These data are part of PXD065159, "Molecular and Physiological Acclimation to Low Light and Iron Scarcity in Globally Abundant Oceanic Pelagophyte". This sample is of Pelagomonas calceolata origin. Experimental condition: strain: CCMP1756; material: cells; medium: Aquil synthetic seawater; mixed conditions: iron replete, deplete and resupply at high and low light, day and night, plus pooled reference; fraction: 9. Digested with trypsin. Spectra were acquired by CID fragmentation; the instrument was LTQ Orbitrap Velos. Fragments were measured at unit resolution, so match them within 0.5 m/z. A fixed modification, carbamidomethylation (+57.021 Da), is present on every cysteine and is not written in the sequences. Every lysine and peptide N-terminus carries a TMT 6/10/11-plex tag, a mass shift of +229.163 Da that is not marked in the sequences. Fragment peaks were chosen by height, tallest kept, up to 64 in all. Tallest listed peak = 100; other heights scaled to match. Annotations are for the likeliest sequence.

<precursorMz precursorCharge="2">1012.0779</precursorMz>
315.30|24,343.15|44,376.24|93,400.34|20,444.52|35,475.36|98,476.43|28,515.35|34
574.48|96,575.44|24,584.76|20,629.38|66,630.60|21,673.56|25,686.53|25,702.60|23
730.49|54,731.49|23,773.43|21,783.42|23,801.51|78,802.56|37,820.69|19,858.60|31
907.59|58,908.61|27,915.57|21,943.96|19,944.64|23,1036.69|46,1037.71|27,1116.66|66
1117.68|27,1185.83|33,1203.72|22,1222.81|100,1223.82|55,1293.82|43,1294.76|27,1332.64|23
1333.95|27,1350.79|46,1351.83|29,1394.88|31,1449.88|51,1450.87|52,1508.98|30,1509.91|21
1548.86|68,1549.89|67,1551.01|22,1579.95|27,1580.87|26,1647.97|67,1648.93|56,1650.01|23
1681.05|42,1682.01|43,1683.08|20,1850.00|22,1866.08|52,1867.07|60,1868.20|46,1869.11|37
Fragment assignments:
- 1222.81: y9
- 475.36: y2
- 574.48: y3
- 376.24: y1
- 801.51: b6
- 1548.86: b13
- 1549.89: b13+i
- 1647.97: b14
- 629.38: b4
- 1116.66: b9
- 907.59: y6
- 1648.93: b14+i
- 1223.82: y9+i
- 730.49: b5
- 1450.87: b12+i
- 1449.88: b12
- 1350.79: b11
- 1036.69: y7
- 1682.01: y14+i
- 1293.82: y10
- 1681.05: y14
- 802.56: b6+i
- 444.52: b2
- 515.35: b3
- 858.60: b7
- 1394.88: y11
- 1508.98: y12
- 1351.83: b11+i
- 476.43: y2+i
- 1117.68: b9+i
- 1294.76: y10+i
- 1579.95: y13
- 1037.71: y7+i
- 908.61: y6+i
- 1580.87: y13+i
- 673.56: y4
- 575.44: y3+i
- 315.30: a1
- 702.60: a5
- 731.49: b5+i
- 783.42: b6-H2O
- 1332.64: b11-H2O
- 1203.72: b10
- 1509.91: y12+i
- 773.43: a6
- 820.69: y5
Top candidate: ITANTAGEESFVVVK [99%]
Elemental formula: C85[13C]8H153N19[15N]2O28; Monoisotopic mass: 2022.1403 Da; Error: +0.5 ppm; Cleavages seen: 14 of 14; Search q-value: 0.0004; Order taken from the database: none